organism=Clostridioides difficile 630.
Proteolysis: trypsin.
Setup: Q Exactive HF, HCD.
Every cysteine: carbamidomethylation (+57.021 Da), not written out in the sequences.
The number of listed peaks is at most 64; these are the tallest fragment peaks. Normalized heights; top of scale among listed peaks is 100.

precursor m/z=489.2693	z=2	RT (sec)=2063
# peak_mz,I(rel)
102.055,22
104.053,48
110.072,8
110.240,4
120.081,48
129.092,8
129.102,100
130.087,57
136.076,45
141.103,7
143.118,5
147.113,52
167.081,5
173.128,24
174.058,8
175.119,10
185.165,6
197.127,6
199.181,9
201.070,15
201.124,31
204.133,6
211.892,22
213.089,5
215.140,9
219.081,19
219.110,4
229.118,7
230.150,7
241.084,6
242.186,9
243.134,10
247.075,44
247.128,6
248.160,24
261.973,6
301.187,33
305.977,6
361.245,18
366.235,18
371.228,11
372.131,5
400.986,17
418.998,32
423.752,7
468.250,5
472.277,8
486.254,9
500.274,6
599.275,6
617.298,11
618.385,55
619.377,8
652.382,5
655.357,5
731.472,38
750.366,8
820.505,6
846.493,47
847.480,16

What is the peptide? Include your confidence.
MDIKEITK (confidence 99%)

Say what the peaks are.
  102.055 immonium E
  104.053 immonium M
  129.102 y1-H2O
  130.087 y1-NH3
  147.113 y1
  197.127 IT-H2O internal
  201.124 DI-CO internal
  215.140 IT internal
  219.081 a2
  229.118 DI internal
  230.150 y2-H2O
  242.186 IK internal
  243.134 EI internal
  247.075 b2
  248.160 y2
  301.187 y5-NH3++
  361.245 y3
  366.235 y6++
  371.228 IKE internal
  423.752 y7++
  472.277 y4-H2O
  486.254 DIKE internal
  617.298 b5
  618.385 y5
  731.472 y6
  846.493 y7